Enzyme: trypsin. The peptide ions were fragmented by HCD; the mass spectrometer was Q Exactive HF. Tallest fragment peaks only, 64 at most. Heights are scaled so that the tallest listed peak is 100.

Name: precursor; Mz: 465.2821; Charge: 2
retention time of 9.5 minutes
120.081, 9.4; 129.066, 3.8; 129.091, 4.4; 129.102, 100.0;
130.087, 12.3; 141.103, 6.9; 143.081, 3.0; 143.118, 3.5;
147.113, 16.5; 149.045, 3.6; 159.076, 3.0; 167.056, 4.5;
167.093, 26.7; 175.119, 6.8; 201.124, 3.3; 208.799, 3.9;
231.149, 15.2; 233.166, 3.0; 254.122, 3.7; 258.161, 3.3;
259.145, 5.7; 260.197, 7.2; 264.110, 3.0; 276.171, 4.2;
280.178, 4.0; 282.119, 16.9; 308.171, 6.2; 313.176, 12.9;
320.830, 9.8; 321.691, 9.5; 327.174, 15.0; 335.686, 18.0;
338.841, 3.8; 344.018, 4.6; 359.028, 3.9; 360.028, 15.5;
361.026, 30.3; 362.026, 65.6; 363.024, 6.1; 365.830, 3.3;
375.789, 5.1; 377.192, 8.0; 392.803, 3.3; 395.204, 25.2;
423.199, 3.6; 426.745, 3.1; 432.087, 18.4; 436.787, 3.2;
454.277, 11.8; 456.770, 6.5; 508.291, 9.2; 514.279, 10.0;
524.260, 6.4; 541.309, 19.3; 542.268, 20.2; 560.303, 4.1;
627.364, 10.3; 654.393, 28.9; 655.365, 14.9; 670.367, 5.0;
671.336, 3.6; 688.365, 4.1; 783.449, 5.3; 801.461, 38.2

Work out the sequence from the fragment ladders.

Precursor: m/z 465.2821; charge: 2+; neutral mass: 928.550 Da.

y series, C-terminal end first, starting from the mass of water plus a proton (19.018):
y1 147.113: +128.095 = K
y2 260.197: +113.084 = L/I
y3 454.277: +194.080 = H(+57.02)
y4 541.309: +87.032 = S
y5 654.393: +113.084 = L/I
y6 801.461: +147.068 = F
What remains between the final y ion and the whole peptide (MH+)? 128.10 = K

From the N-terminus, the b series, with one proton (1.007) as its origin:
b2 276.171: +275.164 = tentatively F + K, order unknown
b(n) 670.367: +394.196 = a gap, not read here
b(n) 783.449: +113.082 = L/I
Beyond the last b ion, up to the whole peptide (MH+, less water): 128.10 = K

Result: KFISH(+57.02)IK, 928.549 Da (calculated). The masses do not tell L from I, so that choice is not read from the ladders.

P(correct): 0.90
Fragment annotation: 129.102 y1-H2O, 801.461 y6, 654.393 y5, 395.204 int. ISH(+57.02), 542.268 int. FISH(+57.02), 541.309 y4, 335.686 b5++, 147.113 y1, 327.174 b5-NH3++, 130.087 y1-NH3, 454.277 y3, 120.081 immonium F, 508.291 int. ISH(+57.02)I, 377.192 int. ISH(+57.02)-H2O, 260.197 y2, 456.770 precursor-NH3++, 259.145 b2-NH3, 783.449 b6, 670.367 b5, 276.171 b2, 258.161 b2-H2O